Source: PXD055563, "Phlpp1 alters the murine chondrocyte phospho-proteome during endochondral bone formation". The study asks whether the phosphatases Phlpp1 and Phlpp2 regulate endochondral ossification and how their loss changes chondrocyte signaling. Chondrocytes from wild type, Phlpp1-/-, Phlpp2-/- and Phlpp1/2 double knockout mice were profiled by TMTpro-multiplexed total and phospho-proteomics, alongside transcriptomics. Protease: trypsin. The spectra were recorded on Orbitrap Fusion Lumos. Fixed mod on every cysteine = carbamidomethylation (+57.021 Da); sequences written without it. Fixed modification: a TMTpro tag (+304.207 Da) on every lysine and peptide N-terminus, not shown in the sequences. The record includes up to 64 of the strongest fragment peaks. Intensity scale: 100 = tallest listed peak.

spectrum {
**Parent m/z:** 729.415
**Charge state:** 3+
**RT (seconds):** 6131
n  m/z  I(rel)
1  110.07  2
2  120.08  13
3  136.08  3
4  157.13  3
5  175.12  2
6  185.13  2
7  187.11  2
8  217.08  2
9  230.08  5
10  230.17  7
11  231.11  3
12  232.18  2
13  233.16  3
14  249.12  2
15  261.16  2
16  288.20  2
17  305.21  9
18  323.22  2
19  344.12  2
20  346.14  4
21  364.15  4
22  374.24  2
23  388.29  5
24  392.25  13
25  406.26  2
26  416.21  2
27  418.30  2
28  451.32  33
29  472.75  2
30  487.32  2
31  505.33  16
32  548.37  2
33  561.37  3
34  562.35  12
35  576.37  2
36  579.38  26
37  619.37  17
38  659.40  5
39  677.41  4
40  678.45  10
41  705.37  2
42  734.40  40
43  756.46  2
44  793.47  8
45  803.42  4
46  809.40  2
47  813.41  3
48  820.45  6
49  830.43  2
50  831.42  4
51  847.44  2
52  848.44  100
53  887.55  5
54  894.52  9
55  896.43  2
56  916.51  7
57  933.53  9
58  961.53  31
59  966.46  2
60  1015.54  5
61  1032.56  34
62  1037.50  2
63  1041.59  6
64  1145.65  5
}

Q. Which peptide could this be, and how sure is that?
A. SINDNIAIFTDVQK (confident)

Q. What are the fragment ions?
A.
- y(1)+, 451.32
- y(2)+, 579.38
- y(3)+, 678.45
- y(4)+, 793.47
- y(5)+, 894.52
- y(6)+, 1041.59
- b(1)+, 392.25
- b(2)+, 505.33
- b(3)+, 619.37
- b(4)+, 734.40
- b(5)+, 848.44
- b(6)+, 961.53
- b(7)+, 1032.56
- b(8)+, 1145.65
- y(2)-H2O+, 561.37
- y(2)-NH3+, 562.35
- b(2)-H2O+, 487.32
- b(5)-H2O+, 830.43
- b(5)-NH3+, 831.42
- b(7)-NH3+, 1015.54
- a(5)+, 820.45
- a(6)+, 933.53
- int IA-CO, 157.13
- int IA, 185.13
- int TD, 217.08
- int ND, 230.08
- int FT-H2O, 231.11
- int IF-CO, 233.16
- int FT, 249.12
- int IF, 261.16
- int NDN, 344.12
- int FTD-H2O, 346.14
- int FTD, 364.15
- Imm-F, 120.08
- whole tag, 305.21
Likely interfering peptide: TGLTPLMEAASGGYAEVGR (3+, m/z 728.71): y(1)+ 175.12, b(3)+ 576.37, b(4)+ 677.41, b(6)+ 887.55, y(10)+ 966.46, y(11)+ 1037.50